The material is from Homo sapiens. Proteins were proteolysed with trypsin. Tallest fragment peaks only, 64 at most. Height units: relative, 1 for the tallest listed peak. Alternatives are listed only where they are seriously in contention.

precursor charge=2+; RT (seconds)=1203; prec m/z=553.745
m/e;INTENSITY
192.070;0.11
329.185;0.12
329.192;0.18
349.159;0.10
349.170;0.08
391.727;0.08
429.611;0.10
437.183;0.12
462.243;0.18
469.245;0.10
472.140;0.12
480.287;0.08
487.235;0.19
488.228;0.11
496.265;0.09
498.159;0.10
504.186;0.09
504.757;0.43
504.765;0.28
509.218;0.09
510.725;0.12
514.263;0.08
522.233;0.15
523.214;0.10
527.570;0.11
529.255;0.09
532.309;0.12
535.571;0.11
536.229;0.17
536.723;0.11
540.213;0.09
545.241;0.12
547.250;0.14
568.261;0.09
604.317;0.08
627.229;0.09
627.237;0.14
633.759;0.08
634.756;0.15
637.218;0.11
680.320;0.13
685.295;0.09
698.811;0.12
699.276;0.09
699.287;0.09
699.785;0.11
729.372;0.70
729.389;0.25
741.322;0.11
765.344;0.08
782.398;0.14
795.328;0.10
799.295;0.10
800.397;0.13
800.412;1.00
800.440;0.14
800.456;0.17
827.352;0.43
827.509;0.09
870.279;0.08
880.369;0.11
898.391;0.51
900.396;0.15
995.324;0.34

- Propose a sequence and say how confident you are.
  AHASLMS(+79.97)PGR - 98%

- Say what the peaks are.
  329.192 -> y3; 627.229 -> y5; 827.352 -> y7; 898.391 -> y8; 529.255 -> y5-H3PO4; 729.372 -> y7-H3PO4; 800.412 -> y8-H3PO4; 880.369 -> y8-H2O; 469.245 -> y9-H3PO4++; 509.218 -> y9-H2O++; 349.159 -> b4-H2O; 462.243 -> b5-H2O; 680.320 -> b7-H3PO4; 504.757 -> p-H3PO4++; 545.241 -> p-NH3++

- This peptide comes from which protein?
  Protein NPAT (NPAT, Q14207), residues 201 to 210.